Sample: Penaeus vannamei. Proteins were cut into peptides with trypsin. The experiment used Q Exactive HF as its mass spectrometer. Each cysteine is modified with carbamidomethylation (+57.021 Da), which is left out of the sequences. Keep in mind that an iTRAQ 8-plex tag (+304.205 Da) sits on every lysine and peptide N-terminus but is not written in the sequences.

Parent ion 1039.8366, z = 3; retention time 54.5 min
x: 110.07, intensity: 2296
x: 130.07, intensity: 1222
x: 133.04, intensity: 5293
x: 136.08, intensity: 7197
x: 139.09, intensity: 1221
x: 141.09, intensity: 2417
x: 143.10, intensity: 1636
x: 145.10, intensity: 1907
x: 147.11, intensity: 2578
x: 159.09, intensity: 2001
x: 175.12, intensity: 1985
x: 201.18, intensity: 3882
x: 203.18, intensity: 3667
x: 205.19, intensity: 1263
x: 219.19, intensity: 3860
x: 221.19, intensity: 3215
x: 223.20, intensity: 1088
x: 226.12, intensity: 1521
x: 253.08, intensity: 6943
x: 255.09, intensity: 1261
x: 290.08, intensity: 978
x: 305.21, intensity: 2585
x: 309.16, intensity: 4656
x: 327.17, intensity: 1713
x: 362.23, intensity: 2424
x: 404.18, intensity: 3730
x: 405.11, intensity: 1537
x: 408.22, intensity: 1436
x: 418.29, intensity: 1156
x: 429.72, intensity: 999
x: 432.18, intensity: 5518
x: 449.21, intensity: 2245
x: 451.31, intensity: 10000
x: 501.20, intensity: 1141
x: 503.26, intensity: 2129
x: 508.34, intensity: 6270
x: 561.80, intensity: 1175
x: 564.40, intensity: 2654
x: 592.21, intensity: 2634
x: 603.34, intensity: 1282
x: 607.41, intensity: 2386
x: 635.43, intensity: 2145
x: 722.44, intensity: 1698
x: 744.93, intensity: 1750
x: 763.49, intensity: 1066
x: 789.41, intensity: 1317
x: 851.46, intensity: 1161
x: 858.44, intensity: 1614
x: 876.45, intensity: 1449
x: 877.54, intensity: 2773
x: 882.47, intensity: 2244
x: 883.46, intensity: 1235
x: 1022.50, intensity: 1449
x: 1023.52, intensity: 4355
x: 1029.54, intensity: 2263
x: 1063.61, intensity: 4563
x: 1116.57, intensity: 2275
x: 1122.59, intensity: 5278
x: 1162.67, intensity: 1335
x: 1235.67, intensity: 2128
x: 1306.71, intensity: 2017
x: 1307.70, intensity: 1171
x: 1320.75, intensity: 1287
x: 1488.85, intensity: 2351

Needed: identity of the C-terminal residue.
K (lysine).

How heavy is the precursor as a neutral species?
The calculation (m/z − 1.00728) × 3 returns 3116.488 Da.

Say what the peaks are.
[(451.31, "y1"), (136.08, "imm Y"), (508.34, "y2"), (133.04, "imm C(cam)"), (1122.59, "b8"), (1023.52, "b7"), (362.23, "b1"), (607.41, "y3"), (1116.57, "y7"), (1029.54, "y6"), (882.47, "y5"), (1235.67, "b9"), (1306.71, "b10"), (159.09, "imm W"), (722.44, "y4"), (858.44, "b6-H2O"), (405.11, "internal CED"), (876.45, "b6"), (789.41, "b5"), (603.34, "b4")]

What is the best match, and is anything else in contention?
1. GPGSWSFVLAGYCEDASFCDVGK, very strong, 99%

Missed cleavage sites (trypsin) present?
Missed cleavages: none.

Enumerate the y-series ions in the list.
y1, y2, y3, y4, y5, y6 and y7.